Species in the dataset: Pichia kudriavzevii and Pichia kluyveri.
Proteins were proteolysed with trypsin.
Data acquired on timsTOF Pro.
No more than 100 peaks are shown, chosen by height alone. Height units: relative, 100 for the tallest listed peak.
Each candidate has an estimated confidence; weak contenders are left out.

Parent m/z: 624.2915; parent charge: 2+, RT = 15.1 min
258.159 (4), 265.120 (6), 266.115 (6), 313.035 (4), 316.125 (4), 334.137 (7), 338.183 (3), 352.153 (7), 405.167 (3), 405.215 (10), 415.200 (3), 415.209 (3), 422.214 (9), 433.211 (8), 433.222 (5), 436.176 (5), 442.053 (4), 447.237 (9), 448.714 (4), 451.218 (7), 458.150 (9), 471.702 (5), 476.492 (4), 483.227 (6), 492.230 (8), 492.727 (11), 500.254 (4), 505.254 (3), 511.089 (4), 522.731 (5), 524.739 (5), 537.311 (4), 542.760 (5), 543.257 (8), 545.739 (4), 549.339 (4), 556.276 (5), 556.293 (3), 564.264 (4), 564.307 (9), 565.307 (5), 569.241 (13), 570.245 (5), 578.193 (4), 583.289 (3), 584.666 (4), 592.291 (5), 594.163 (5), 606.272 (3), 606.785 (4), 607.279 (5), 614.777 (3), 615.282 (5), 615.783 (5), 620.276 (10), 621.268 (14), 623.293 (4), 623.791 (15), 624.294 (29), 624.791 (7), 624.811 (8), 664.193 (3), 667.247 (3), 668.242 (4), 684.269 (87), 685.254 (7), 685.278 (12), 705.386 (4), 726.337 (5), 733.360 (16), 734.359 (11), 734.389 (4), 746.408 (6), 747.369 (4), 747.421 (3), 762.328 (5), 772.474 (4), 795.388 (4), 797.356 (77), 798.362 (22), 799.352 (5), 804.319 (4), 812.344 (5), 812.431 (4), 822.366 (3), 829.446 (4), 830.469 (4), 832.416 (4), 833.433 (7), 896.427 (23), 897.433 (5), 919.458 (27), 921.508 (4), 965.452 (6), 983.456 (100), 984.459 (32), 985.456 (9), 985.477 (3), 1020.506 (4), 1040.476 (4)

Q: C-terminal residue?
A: Residue: lysine (K).

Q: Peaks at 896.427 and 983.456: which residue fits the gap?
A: Observed 87.029, residue mass 87.032, matched to serine (S).

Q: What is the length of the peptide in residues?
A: A total of 10 residues.

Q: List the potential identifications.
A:
#1 YTSVIDM[Oxidation]M[Oxidation]QK (high, 99%)

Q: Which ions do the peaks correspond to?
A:
422.21: y3
569.24: y4
684.27: y5
797.36: y6
896.43: y7
448.71: y7²⁺
983.46: y8
492.23: y8²⁺
542.76: y9²⁺
265.12: b2
352.15: b3
451.22: b4
564.31: b5
620.28: y5-CH4SO
667.25: y5-NH3
733.36: y6-CH4SO
919.46: y8-CH4SO
965.45: y8-H2O
483.23: y8-H2O²⁺
1020.51: y9-CH4SO
334.14: b3-H2O
433.21: b4-H2O
592.29: precursor-CH4SO²⁺
615.28: precursor-H2O²⁺
615.78: precursor-NH3²⁺
565.31: b5 M+1
570.25: y4 M+1
685.28: y5 M+1
734.36: y6-CH4SO M+1
798.36: y6 M+1
897.43: y7 M+1
984.46: y8 M+1
985.46: y8 M+2

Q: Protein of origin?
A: 1,3-beta-glucanosyltransferase (C5L36_0B08490, A0A2U9R2R3, Pichia kudriavzevii), residues 237 to 246 (shared; other genes: 2).

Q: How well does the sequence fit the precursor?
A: By calculation the m/z is 624.2860, which means an error of +8.9 ppm.

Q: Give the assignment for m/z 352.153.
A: For m/z 352.153, the assignment is b3: the first 3 residues (YTS), charge 1+.

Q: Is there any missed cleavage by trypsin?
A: No missed cleavages.